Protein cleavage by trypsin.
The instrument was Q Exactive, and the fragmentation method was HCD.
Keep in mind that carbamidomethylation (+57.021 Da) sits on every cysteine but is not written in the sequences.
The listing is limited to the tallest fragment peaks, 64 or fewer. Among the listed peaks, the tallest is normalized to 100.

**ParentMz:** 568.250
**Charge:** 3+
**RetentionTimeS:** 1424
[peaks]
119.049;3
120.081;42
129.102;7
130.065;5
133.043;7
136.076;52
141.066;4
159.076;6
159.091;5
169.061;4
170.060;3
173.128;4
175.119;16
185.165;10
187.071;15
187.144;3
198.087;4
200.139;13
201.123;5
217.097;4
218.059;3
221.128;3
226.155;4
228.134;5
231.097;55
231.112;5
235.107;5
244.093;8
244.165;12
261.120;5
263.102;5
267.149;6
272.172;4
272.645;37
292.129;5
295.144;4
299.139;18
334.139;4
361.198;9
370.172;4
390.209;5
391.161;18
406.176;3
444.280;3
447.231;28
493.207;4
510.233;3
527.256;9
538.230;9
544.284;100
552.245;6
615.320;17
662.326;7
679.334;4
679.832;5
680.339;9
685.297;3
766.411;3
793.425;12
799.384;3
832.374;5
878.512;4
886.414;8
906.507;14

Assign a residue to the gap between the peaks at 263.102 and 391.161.
The difference is 128.059, which corresponds to glutamine (Q), residue mass 128.059.

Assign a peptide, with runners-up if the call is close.
* FDQFFGEGCAPGSQR, probability 0.99

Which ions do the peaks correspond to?
544.28 -> y5, 120.08 -> Imm-F, 272.65 -> y5^2+, 447.23 -> y4, 391.16 -> b3, 615.32 -> y6, 175.12 -> y1, 187.07 -> internal GE, 527.26 -> y5-NH3, 538.23 -> b4, 244.09 -> internal DQ, 133.04 -> Imm-C(cam), 159.08 -> internal GE-CO, 267.15 -> internal FF-CO, 390.21 -> y3, 832.37 -> y8, 263.10 -> b2, 235.11 -> a2, 295.14 -> internal FF, 334.14 -> internal FGE, 370.17 -> internal PGSQ, 169.06 -> internal GE-H2O, 510.23 -> a4, 218.06 -> internal GC, 685.30 -> b5

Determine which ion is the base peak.
Identity of m/z 544.284: y5 - the last 5 residues (PGSQR), charge 1+.